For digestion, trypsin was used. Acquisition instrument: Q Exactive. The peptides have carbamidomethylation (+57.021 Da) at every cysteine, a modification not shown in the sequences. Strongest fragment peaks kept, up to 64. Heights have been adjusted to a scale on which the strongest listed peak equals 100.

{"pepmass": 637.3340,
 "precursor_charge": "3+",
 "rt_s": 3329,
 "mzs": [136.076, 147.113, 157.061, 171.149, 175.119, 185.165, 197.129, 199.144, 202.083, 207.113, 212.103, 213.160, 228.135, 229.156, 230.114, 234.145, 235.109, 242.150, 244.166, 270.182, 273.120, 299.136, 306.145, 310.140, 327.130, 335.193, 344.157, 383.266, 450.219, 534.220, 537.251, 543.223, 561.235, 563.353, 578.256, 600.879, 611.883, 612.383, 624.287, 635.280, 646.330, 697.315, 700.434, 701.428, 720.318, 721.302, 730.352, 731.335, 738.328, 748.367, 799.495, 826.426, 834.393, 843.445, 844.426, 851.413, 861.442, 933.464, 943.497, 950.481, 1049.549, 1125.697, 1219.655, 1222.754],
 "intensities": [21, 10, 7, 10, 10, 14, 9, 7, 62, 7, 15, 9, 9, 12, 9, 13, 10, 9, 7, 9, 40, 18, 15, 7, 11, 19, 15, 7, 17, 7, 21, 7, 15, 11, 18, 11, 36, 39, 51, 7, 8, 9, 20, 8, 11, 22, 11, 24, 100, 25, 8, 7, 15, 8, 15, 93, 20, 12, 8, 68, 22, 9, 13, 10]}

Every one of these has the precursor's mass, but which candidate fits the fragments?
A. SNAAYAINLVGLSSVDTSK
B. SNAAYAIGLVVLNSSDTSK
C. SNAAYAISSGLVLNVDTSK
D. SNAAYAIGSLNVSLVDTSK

(B)
Tally of matched b and y ions: 9 for A, 17 for B, 9 for C and 10 for D.

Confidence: very strong
Assigned peaks: Imm-Y (136.08), y1 (147.11), int(VV-CO) (171.15), int(LV-CO) (185.17), int(VV) (199.14), b2 (202.08), int(AY-CO) (207.11), int(LV) (213.16), int(LN) (228.14), y2 (234.15), int(AY) (235.11), int(AIG) (242.15), int(GLV) (270.18), b3 (273.12), int(AAY) (306.15), b4-NH3 (327.13), y3 (335.19), b4 (344.16), int(IGLV) (383.27), y4 (450.22), y5 (537.25), b6-NH3 (561.24), b6 (578.26), y6 (624.29), y7-H2O (720.32), y7-NH3 (721.30), b8-H2O (730.35), b8-NH3 (731.34), y7 (738.33), b8 (748.37), y8-NH3 (834.39), b9-H2O (843.45), b9-NH3 (844.43), y8 (851.41), b9 (861.44), b10-NH3 (943.50), y9 (950.48), y10 (1049.55), y12 (1219.66)